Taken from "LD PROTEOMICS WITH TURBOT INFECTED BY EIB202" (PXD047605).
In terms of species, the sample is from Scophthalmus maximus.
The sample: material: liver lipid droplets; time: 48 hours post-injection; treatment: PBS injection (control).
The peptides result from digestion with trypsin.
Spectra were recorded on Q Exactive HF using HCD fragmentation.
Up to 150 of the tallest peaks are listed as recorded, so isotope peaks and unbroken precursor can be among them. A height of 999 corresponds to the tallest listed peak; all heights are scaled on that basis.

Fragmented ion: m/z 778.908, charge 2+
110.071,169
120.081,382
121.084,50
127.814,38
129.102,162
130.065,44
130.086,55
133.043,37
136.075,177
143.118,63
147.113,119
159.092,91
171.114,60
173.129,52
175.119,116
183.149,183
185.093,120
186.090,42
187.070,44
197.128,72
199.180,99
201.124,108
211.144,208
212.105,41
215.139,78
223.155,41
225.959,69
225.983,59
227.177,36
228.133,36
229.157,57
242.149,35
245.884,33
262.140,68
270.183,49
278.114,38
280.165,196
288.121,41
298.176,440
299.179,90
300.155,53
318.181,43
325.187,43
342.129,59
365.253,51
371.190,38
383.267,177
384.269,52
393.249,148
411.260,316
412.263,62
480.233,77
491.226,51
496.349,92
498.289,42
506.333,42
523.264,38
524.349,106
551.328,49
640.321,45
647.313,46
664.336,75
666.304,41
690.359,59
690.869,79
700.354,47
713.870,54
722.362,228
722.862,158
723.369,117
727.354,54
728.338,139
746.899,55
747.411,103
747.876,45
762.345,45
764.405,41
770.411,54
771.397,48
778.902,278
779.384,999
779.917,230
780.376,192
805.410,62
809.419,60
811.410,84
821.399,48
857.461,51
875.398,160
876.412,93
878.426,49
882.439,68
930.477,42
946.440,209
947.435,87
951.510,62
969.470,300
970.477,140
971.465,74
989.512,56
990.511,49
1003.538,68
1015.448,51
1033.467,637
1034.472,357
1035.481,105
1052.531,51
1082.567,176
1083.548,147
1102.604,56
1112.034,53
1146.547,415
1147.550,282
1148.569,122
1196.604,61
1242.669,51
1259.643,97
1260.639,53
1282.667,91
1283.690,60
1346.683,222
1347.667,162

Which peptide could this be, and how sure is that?
LPSIISAFTM(ox)FADK - 99%

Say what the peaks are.
120.081	imm. F
121.084	imm. F isotope
129.102	y1-H2O+
130.086	y1-NH3+
147.113	y1+
173.129	SI-CO internal
183.149	a2+
185.093	PS internal
187.070	AD internal
199.180	II-CO internal
201.124	SI internal
211.144	b2+
227.177	II internal
262.140	y2+
270.183	a3+
280.165	b3-H2O+
298.176	b3+
299.179	b3+ isotope
383.267	a4+
384.269	a4+ isotope
393.249	b4-H2O+
411.260	b4+
412.263	b4+ isotope
496.349	a5+
506.333	b5-H2O+
524.349	b5+
722.362	y13++
722.862	y13++ isotope
723.369	y13++ 2nd isotope
728.338	y6+
778.902	precursor++
875.398	y7+
882.439	y8-CH4SO+
946.440	y8+
969.470	y9-CH4SO+
970.477	y9-CH4SO+ isotope
1015.448	y9-H2O+
1033.467	y9+
1034.472	y9+ isotope
1035.481	y9+ 2nd isotope
1146.547	y10+
1147.550	y10+ isotope
1259.643	y11+
1260.639	y11+ isotope
1282.667	y12-CH4SO+
1346.683	y12+

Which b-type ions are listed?
b2, b3, b4 and b5.

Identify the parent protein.
Apolipoprotein Bb, tandem duplicate 1 (apobb.1, A0A8D3B725), residues 3519 to 3532 (not unique: other genes encoding it, 1).

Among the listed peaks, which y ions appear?
y1, y2, y6, y7, y8, y9, y10, y11, y12 and y13.